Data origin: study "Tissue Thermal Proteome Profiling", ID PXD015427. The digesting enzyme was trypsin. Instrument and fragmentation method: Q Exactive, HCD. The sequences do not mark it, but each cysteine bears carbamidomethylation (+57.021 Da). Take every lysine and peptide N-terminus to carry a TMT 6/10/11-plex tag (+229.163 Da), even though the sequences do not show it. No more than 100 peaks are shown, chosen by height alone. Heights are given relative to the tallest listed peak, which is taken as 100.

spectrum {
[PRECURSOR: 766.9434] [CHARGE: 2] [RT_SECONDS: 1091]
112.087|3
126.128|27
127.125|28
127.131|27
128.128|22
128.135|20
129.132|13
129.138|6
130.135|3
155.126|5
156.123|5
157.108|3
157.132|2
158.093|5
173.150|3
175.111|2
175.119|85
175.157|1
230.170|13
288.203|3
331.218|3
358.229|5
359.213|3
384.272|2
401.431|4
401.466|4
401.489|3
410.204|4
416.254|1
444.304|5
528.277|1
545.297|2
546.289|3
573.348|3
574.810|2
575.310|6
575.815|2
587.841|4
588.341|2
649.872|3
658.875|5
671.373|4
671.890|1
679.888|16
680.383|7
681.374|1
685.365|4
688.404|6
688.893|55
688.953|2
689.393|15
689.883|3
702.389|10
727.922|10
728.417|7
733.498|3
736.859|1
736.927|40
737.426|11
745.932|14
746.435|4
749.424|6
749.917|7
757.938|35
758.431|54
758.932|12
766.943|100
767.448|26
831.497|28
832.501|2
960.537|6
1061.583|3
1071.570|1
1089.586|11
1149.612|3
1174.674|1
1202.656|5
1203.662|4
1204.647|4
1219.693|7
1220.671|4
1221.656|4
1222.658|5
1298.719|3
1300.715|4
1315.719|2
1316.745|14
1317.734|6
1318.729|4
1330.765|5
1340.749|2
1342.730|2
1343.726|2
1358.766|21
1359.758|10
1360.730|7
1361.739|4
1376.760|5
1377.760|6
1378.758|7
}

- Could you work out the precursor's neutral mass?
  M = (m/z − 1.00728) × 2 = 1531.872 Da.

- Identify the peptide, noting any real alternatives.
  EKDEELRR
Posterior probability: 99%

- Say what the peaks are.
  112.087 [imm. R-NH3]; 126.128 [tag reporter]; 127.125 [tag reporter]; 127.131 [tag reporter]; 128.128 [tag reporter]; 128.135 [tag reporter]; 129.132 [tag reporter]; 129.138 [tag reporter]; 130.135 [tag reporter]; 157.108 [y1-H2O]; 158.093 [y1-NH3]; 175.119 [y1]; 230.170 [cleaved tag]; 331.218 [y2]; 359.213 [b1]; 444.304 [y3]; 528.277 [EELR internal]; 545.297 [b5 2+]; 573.348 [y4]; 587.841 [y7 2+]; 588.341 [y7 2+ iso1]; 671.373 [b7-NH3 2+]; 679.888 [b7 2+]; 685.365 [y5-NH3]; 702.389 [y5]; 757.938 [precursor-H2O 2+]; 758.431 [precursor-NH3 2+]; 758.932 [precursor-NH3 2+ iso1]; 766.943 [precursor 2+]; 767.448 [precursor 2+ iso1]; 831.497 [b3]; 832.501 [b3 iso1]; 960.537 [b4]; 1061.583 [a5]; 1071.570 [b5-H2O]; 1089.586 [b5]; 1174.674 [y7]; 1202.656 [b6]; 1203.662 [b6 iso1]; 1330.765 [a7]; 1340.749 [b7-H2O]; 1358.766 [b7]; 1359.758 [b7 iso1]

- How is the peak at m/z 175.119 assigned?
  Assignment for m/z 175.119: y1, i.e. the last residue (R), charge 1+.

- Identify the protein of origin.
  Septin-1 (Septin1, Q5EB96), residues 334 to 341; the same sequence is also encoded elsewhere (other genes: 2).

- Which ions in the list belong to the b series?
  b1, b3, b4, b5, b6 and b7.

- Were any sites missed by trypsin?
  Cleavage did not occur after K2 and R7; the total is 2.